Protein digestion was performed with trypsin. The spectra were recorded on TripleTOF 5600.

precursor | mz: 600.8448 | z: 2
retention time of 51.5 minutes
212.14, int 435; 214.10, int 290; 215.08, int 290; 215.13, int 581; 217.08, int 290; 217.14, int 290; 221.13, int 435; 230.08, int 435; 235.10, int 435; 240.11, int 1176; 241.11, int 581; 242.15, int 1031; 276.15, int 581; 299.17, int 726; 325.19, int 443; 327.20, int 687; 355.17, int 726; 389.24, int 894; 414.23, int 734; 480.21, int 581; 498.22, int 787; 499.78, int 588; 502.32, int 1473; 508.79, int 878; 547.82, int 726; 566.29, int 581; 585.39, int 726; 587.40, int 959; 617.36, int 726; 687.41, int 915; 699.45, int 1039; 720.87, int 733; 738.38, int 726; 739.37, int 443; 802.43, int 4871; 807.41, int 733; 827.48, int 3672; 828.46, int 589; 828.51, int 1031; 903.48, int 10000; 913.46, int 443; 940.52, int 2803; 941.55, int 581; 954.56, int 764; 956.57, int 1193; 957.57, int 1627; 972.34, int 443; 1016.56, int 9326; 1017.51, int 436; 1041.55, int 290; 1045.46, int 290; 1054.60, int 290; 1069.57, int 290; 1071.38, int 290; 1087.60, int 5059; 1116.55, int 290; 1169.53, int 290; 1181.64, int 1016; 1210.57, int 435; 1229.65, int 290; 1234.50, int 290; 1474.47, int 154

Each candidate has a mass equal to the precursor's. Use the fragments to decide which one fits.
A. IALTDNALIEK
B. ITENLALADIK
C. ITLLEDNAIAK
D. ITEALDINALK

IALTDNALIEK, labeled A.

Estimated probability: 99%
Peak assignments: internal-DN 230.08 | y_2 276.15 | y_3 389.24 | y_9-H2O(2+) 499.78 | y_4 502.32 | y_9(2+) 508.79 | y_6 687.41 | y_7 802.43 | y_8 903.48 | y_9 1016.56 | y_10-H2O 1069.57 | y_10 1087.60